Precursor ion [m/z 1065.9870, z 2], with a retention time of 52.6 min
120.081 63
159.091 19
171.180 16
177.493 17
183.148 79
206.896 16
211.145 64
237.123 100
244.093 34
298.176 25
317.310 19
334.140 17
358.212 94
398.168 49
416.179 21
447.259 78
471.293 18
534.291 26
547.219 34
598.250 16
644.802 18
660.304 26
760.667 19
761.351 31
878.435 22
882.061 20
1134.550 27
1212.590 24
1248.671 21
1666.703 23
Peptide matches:
#1 NETAMLTTFNEVDMSPIFA (0.90)
Modified residues: none
Molecular formula: C93H143N21O32S2
Theoretical neutral mass: 2129.9649 Da
Mass error: -2.6 ppm
Share of listed intensity explained: 72%
Backbone bonds with an ion: 8 of 18
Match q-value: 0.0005
Cleavage: one end was not made by the enzyme
Residues whose order the peaks leave open: N1-E2, T3-A4, T8-M14, P16-I17, F18-A19
Assigned peaks: 237.123 is y2; 447.259 is y4; 534.291 is y5; 244.093 is b2; 416.179 is b4; 547.219 is b5; 660.304 is b6; 761.351 is b7; 398.168 is b4-H2O; 1666.703 is b15-H2O; 183.148 is PI-CO internal; 211.145 is PI internal; 298.176 is SPI internal; 358.212 is PIF internal; 120.081 is immonium F

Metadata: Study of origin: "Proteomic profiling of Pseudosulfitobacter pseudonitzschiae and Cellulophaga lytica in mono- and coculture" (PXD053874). The study covers Cellulophaga lytica and Pseudosulfitobacter pseudonitzschiae. Sample conditions: material: cells from agar colonies; medium: RMAR agar (1.2% agar). Protease used: trypsin. Mass spectrometer: Orbitrap Exploris 480. Fragmentation method: HCD.